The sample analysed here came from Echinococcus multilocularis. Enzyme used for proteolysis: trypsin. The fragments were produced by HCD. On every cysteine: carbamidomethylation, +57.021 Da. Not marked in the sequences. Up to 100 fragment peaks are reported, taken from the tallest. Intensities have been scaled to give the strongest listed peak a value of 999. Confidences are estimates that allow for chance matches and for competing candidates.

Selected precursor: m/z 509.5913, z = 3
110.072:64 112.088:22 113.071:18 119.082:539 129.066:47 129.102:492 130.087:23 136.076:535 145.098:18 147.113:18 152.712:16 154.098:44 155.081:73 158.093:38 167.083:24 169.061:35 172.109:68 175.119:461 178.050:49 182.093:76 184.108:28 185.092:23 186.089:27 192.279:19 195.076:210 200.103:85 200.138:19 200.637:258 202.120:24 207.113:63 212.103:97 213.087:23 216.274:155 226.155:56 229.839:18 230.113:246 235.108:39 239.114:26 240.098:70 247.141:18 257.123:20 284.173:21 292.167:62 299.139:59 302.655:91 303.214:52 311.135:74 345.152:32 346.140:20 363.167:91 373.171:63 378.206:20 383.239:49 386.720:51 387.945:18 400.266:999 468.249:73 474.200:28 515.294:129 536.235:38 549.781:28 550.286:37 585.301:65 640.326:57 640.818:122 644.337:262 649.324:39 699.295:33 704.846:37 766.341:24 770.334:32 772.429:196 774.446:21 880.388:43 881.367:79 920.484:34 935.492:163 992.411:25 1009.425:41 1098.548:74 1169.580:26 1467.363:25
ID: TQQAYYKEDPKR
Estimated probability: 99%
PTMs: none
Chemical formula: C67H103N19O22
Monoisotopic mass: 1525.7525 Da
Share of listed intensity explained: 62%
Cleavages seen: 10 of 11
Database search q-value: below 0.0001
Organism: Echinococcus multilocularis
Observed mass: 1525.752 Da
Marked peaks:
imm R-17	112.088
imm Y	136.076
y1-17	158.093
int QA-28	172.109
y1	175.119
int QA	200.103
y3^2+	200.637
a2	202.120
int AY-28	207.113
b2-18	212.103
b2-17	213.087
int PK	226.155
b2	230.113
int AY	235.108
int QQ	257.123
int YK	292.167
y2	303.214
int QAY	363.167
int KED	373.171
y6-17^2+	378.206
y3-17	383.239
y6^2+	386.720
y3	400.266
y7^2+	468.249
y4	515.294
int YKED	536.235
y8^2+	549.781
y8^2+ iso1	550.286
y9^2+	585.301
y10-18^2+	640.326
y10-17^2+	640.818
y5	644.337
y10^2+	649.324
y11-17^2+	704.846
y6	772.429
y7	935.492
y8	1098.548